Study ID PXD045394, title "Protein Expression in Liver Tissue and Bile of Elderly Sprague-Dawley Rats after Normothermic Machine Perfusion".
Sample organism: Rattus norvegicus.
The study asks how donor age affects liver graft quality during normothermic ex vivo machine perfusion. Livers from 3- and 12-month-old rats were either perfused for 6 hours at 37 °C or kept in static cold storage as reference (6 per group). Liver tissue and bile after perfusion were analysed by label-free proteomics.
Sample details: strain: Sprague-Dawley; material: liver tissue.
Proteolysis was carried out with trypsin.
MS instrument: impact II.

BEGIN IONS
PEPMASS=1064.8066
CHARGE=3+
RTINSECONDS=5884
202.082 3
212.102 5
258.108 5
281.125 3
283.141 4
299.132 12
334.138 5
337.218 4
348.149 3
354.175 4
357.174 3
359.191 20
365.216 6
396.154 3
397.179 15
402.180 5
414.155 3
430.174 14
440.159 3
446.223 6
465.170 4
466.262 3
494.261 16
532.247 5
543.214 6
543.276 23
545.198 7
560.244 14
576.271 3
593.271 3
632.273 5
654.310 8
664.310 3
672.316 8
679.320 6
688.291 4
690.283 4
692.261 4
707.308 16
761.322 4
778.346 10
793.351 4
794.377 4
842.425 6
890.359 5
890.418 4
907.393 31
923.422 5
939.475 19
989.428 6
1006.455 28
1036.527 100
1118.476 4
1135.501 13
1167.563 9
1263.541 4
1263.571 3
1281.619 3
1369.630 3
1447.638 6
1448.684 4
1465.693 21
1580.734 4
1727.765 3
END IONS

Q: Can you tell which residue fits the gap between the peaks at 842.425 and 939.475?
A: The residue mass of proline (P) is 97.053, which matches the gap of 97.050.

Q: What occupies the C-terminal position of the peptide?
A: K, lysine.

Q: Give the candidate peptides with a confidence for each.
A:
1. NPANYFAEVEQMAFDPSNMPPGIEPSPDK - high

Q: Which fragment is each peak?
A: SN internal (202.082), b2 (212.102), EQ internal (258.108), PSN-H2O internal (281.125), b3 (283.141), PSN internal (299.132), AFD internal (334.138), VEQ internal (357.174), y3 (359.191), PPGI internal (365.216), b4 (397.179), PSNM internal (430.174), y4 (446.223), PPGIE internal (494.261), a5 (532.247), b5-NH3 (543.214), y5 (543.276), b5 (560.244), PANYF internal (593.271), y6-H2O (654.310), PANYFA internal (664.310), y6 (672.316), a6 (679.320), b6-NH3 (690.283), b6 (707.308), b7-NH3 (761.322), b7 (778.346), y8 (842.425), b8-NH3 (890.359), b8 (907.393), y9 (939.475), b9-NH3 (989.428), b9 (1006.455), y10 (1036.527), b10-NH3 (1118.476), b10 (1135.501), y11 (1167.563), b11 (1263.571), y12 (1281.619), b13-H2O (1447.638), y14-NH3 (1448.684), y14 (1465.693), y15 (1580.734)